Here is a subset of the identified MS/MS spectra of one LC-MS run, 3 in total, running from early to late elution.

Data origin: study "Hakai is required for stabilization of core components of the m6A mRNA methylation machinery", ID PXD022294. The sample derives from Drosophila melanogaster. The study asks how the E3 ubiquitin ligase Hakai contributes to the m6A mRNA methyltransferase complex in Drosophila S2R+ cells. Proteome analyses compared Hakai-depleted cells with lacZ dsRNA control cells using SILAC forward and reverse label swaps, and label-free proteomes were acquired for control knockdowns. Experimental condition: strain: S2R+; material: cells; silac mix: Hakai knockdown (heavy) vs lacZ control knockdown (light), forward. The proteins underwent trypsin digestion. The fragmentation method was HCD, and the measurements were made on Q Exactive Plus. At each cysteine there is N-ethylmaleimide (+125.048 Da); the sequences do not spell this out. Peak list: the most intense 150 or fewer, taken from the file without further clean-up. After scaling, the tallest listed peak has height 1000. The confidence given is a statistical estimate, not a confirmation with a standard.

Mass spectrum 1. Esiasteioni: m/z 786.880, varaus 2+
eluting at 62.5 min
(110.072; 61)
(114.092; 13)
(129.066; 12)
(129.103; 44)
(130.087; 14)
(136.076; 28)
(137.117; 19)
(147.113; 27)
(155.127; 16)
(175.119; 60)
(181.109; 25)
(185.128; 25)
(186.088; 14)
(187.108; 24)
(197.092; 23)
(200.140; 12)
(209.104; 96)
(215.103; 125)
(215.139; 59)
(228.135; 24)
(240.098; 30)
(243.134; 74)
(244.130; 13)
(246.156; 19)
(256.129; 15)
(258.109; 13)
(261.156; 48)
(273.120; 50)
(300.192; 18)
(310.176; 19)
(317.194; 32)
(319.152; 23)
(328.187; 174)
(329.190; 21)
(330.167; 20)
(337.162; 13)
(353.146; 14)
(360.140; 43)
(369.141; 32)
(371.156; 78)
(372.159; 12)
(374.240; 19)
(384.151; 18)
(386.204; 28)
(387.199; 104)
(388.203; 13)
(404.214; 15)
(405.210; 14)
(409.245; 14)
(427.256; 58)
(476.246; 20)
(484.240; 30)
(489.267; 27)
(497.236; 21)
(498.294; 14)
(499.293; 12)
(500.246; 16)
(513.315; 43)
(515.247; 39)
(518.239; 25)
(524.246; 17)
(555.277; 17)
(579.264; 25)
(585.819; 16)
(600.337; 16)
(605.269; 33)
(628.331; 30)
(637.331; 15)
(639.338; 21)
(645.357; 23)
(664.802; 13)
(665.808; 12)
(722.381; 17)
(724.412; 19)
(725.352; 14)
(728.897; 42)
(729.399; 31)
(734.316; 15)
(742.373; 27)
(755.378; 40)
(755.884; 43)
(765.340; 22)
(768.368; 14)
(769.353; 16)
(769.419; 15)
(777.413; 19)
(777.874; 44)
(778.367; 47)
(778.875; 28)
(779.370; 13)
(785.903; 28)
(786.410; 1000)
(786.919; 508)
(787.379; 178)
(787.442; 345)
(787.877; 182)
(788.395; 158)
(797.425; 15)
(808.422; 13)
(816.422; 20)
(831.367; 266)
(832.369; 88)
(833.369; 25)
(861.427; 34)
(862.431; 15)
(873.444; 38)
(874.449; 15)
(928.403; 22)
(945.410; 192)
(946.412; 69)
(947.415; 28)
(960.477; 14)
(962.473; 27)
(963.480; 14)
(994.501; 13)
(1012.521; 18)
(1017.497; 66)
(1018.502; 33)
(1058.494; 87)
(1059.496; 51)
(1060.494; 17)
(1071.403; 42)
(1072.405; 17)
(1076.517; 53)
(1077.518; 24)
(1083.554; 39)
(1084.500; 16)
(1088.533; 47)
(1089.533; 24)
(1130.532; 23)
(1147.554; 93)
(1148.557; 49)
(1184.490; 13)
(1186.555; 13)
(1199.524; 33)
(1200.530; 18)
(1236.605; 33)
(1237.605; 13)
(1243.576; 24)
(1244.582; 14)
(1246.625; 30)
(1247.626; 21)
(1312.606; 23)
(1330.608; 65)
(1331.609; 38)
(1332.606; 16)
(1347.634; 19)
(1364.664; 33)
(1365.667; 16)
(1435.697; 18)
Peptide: HAQGGQWYGVDINK - 0.99
Marked peaks:
m/z 110.072: Imm-H
m/z 129.103: y1-H2O
m/z 130.087: y1-NH3
m/z 136.076: Imm-Y
m/z 147.113: y1
m/z 181.109: a2
m/z 209.104: b2
m/z 244.130: y2-NH3
m/z 261.156: y2
m/z 319.152: b3-H2O
m/z 337.162: b3
m/z 374.240: y3
m/z 489.267: y4
m/z 579.264: b6
m/z 628.331: y6-NH3
m/z 645.357: y6
m/z 765.340: b7
m/z 777.874: precursor-H2O++
m/z 778.367: precursor-NH3++
m/z 778.875: precursor-NH3++ isotope
m/z 779.370: precursor-NH3++ 2nd isotope
m/z 808.422: y7
m/z 928.403: b8
m/z 994.501: y8
m/z 1084.500: b10
m/z 1199.524: b11
m/z 1200.530: b11 isotope
m/z 1236.605: y11
m/z 1237.605: y11 isotope
m/z 1312.606: b12
m/z 1347.634: y12-NH3
m/z 1364.664: y12
m/z 1365.667: y12 isotope
m/z 1435.697: y13
Probable second peptide in the scan: LESGQINPESMPDR/2 at m/z 786.87, with y1 175.119, b2 243.134, b3 330.167, y3 387.199, b5 515.247, y4 518.239, y5 605.269, y6 734.316, b7 742.373, y7 831.367, y8 945.410, y9 1058.494, y10 1186.555, y11 1243.576, y12 1330.608

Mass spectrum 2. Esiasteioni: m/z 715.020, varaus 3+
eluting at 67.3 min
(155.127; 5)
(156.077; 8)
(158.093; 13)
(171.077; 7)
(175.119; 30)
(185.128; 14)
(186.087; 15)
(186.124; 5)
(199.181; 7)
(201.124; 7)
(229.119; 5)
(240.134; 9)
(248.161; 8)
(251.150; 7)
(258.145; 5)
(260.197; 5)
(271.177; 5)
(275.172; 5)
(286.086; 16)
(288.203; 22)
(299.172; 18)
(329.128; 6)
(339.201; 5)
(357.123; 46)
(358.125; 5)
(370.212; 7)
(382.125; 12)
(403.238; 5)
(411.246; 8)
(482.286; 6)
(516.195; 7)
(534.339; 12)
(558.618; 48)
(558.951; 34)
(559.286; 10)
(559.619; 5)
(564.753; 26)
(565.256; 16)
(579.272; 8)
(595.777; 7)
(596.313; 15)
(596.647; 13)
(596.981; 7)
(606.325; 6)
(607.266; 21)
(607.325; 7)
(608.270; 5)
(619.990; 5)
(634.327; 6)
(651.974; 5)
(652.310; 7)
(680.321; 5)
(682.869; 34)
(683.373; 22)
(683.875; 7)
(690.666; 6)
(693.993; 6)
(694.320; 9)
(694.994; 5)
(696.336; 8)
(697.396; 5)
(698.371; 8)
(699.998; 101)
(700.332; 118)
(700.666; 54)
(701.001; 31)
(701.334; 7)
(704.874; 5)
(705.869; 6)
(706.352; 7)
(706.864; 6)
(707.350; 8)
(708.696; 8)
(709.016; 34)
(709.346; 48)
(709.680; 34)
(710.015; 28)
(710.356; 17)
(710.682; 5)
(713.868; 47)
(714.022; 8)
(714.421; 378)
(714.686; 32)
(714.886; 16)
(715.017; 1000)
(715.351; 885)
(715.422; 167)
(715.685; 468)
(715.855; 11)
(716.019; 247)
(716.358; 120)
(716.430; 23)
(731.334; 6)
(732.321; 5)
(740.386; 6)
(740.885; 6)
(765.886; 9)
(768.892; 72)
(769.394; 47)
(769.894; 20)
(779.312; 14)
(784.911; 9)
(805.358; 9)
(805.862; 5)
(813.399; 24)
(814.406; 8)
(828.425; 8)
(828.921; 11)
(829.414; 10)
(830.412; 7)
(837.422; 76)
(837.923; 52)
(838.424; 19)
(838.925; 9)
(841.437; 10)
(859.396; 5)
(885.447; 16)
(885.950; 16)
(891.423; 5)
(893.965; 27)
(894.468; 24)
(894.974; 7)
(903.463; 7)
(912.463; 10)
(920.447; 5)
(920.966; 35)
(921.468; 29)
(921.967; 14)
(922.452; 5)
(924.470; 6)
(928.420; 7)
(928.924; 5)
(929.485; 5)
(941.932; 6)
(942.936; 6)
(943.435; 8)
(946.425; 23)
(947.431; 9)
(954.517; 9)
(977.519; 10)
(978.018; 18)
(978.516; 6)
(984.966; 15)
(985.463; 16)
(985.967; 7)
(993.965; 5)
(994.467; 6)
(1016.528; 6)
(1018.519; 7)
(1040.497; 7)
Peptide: CGAIHGDKSQSERDFVLR - 0.99
Marked peaks:
m/z 158.093: y1-NH3
m/z 175.119: y1
m/z 185.128: internal AI
m/z 251.150: internal IH
m/z 271.177: y2-NH3
m/z 286.086: b2
m/z 288.203: y2
m/z 329.128: a3
m/z 357.123: b3
m/z 358.125: b3 isotope
m/z 403.238: y6++
m/z 534.339: y4
m/z 579.272: a5
m/z 596.313: y15+++
m/z 596.647: y15+++ isotope
m/z 596.981: y15+++ 2nd isotope
m/z 607.266: b5
m/z 608.270: b5 isotope
m/z 619.990: y16+++
m/z 682.869: y11++
m/z 683.373: y11++ isotope
m/z 683.875: y11++ 2nd isotope
m/z 709.016: precursor-H2O+++
m/z 709.346: precursor-H2O+++ isotope
m/z 709.680: precursor-H2O+++ 2nd isotope
m/z 710.015: precursor-H2O+++ 3rd isotope
m/z 715.017: precursor+++
m/z 715.351: precursor+++ isotope
m/z 715.685: precursor+++ 2nd isotope
m/z 716.019: precursor+++ 3rd isotope
m/z 740.386: y12++
m/z 740.885: y12++ isotope
m/z 768.892: y13++
m/z 769.394: y13++ isotope
m/z 769.894: y13++ 2nd isotope
m/z 779.312: b7
m/z 805.358: b14++
m/z 805.862: b14++ isotope
m/z 837.422: y14++
m/z 837.923: y14++ isotope
m/z 838.424: y14++ 2nd isotope
m/z 838.925: y14++ 3rd isotope
m/z 885.447: y15-NH3++
m/z 885.950: y15-NH3++ isotope
m/z 893.965: y15++
m/z 894.468: y15++ isotope
m/z 894.974: y15++ 2nd isotope
m/z 920.966: y16-NH3++
m/z 921.468: y16-NH3++ isotope
m/z 921.967: y16-NH3++ 2nd isotope
m/z 928.420: b16++
m/z 928.924: b16++ isotope
m/z 929.485: y16++
m/z 984.966: b17++
m/z 985.463: b17++ isotope
m/z 985.967: b17++ 2nd isotope

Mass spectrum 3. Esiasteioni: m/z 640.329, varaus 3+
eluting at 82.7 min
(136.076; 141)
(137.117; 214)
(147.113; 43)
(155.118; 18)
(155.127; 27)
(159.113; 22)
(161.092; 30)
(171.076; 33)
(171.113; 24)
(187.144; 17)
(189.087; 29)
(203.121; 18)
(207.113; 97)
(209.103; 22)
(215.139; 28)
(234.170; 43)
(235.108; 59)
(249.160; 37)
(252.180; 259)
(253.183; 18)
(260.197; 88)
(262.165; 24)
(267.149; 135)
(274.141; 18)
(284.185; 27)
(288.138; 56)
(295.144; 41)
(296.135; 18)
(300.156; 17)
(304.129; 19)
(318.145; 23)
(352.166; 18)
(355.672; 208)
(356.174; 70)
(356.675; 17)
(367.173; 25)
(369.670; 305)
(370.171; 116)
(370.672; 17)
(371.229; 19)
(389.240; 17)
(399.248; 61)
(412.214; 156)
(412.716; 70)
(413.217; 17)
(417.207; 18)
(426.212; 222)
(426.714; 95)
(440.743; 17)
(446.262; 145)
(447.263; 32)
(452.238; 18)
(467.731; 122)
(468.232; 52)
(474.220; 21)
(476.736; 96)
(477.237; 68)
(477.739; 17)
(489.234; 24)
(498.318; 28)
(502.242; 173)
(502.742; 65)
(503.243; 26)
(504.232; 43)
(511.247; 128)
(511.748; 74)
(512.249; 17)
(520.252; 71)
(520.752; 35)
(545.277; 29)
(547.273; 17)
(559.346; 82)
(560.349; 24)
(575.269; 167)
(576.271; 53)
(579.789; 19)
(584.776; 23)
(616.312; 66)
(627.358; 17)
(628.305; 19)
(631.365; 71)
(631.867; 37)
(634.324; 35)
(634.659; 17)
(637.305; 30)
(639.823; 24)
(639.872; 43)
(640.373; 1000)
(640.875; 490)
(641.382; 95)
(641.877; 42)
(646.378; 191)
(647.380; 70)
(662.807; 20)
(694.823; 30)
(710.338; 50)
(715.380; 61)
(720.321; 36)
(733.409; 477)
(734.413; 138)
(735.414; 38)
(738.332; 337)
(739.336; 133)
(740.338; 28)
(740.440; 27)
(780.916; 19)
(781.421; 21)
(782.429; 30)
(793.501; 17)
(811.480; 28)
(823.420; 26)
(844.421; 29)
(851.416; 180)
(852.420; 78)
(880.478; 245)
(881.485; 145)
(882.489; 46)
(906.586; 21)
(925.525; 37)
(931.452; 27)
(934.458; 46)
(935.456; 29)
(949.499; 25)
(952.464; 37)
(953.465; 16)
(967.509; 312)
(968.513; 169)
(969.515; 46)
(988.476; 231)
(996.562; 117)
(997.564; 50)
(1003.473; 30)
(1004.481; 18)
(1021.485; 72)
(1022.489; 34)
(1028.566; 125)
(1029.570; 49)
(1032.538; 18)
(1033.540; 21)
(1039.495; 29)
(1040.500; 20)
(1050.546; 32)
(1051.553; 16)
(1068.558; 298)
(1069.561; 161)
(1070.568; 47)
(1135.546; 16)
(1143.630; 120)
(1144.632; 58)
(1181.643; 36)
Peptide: GTHAHAYITSFSSIGELK - 0.99
Marked peaks:
m/z 136.076: Imm-Y
m/z 147.113: y1
m/z 161.092: internal TS-CO
m/z 171.076: internal TS-H2O
m/z 171.113: internal IG
m/z 187.144: internal IT-CO
m/z 189.087: internal TS
m/z 207.113: internal AY-CO
m/z 209.103: internal HA
m/z 215.139: internal IT
m/z 235.108: internal AY
m/z 260.197: y2
m/z 288.138: b6++
m/z 296.135: b3
m/z 300.156: internal IGE
m/z 367.173: b4
m/z 369.670: b7++
m/z 370.171: b7++ isotope
m/z 370.672: b7++ 2nd isotope
m/z 371.229: y3-H2O
m/z 389.240: y3
m/z 417.207: b8-H2O++
m/z 426.212: b8++
m/z 426.714: b8++ isotope
m/z 440.743: y8++
m/z 446.262: y4
m/z 447.263: y4 isotope
m/z 467.731: b9-H2O++
m/z 468.232: b9-H2O++ isotope
m/z 476.736: b9++
m/z 477.237: b9++ isotope
m/z 477.739: b9++ 2nd isotope
m/z 504.232: b5
m/z 511.247: b10-H2O++
m/z 511.748: b10-H2O++ isotope
m/z 512.249: b10-H2O++ 2nd isotope
m/z 520.252: b10++
m/z 520.752: b10++ isotope
m/z 547.273: a6
m/z 559.346: y5
m/z 560.349: y5 isotope
m/z 575.269: b6
m/z 576.271: b6 isotope
m/z 584.776: b11-H2O++
m/z 634.324: precursor-H2O+++
m/z 634.659: precursor-H2O+++ isotope
m/z 637.305: b12++
m/z 646.378: y6
m/z 647.380: y6 isotope
m/z 710.338: a7
m/z 720.321: b7-H2O
m/z 733.409: y7
m/z 734.413: y7 isotope
m/z 735.414: y7 2nd isotope
m/z 738.332: b7
m/z 739.336: b7 isotope
m/z 740.338: b7 2nd isotope
m/z 823.420: a8
m/z 851.416: b8
m/z 852.420: b8 isotope
m/z 880.478: y8
m/z 881.485: y8 isotope
m/z 882.489: y8 2nd isotope
m/z 934.458: b9-H2O
m/z 935.456: b9-H2O isotope
m/z 949.499: y9-H2O
m/z 952.464: b9
m/z 953.465: b9 isotope
m/z 967.509: y9
m/z 968.513: y9 isotope
m/z 969.515: y9 2nd isotope
m/z 1021.485: b10-H2O
m/z 1022.489: b10-H2O isotope
m/z 1039.495: b10
m/z 1040.500: b10 isotope
m/z 1050.546: y10-H2O
m/z 1051.553: y10-H2O isotope
m/z 1068.558: y10
m/z 1069.561: y10 isotope
m/z 1070.568: y10 2nd isotope
m/z 1181.643: y11